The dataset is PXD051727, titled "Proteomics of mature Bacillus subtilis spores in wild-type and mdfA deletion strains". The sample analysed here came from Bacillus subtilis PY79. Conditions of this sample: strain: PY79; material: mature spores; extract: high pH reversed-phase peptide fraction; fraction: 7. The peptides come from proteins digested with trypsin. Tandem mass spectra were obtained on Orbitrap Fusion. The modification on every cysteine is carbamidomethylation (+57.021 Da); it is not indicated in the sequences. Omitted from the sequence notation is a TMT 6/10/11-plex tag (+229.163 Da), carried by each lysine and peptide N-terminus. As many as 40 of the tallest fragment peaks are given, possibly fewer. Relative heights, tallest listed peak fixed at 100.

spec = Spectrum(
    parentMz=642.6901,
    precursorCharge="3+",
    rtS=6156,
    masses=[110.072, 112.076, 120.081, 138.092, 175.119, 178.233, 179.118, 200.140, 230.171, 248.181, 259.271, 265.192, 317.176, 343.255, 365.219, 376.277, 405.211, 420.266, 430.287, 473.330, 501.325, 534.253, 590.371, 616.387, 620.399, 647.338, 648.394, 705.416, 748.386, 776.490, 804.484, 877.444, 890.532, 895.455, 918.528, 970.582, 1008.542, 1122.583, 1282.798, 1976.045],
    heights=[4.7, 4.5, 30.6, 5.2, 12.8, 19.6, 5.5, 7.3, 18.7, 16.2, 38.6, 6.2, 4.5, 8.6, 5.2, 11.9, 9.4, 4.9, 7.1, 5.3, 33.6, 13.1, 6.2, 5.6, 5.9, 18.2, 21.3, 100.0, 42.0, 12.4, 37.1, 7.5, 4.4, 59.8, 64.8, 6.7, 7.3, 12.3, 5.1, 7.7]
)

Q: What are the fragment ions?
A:
175.119	y1 +R
405.211	y3 +TE
534.253	y4 +E
647.338	y5 +L
748.386	y6 +T
895.455	y7 +F
1008.542	y8 +I
1122.583	y9 +N
343.255	b1 +L
430.287	b2 +S
501.325	b3 +A
648.394	b4 +F
705.416	b5 +G
804.484	b6 +V
918.528	b7 +N
877.444	y7-H2O
473.330	a3
620.399	a4
776.490	a6
890.532	a7
120.081	imm(F)
230.171	tag ion

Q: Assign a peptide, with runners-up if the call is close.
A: LSAFGVNIFTLETER
Assignment confidence: 99%

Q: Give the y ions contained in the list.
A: y1, y3, y4, y5, y6, y7, y8 and y9.

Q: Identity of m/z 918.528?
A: At m/z 918.528 the ion is b7, which denotes the first 7 residues (LSAFGVN), charge 1+.

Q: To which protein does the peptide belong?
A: Riboflavin biosynthesis protein RibD (ribD, P17618), residues 255 to 269.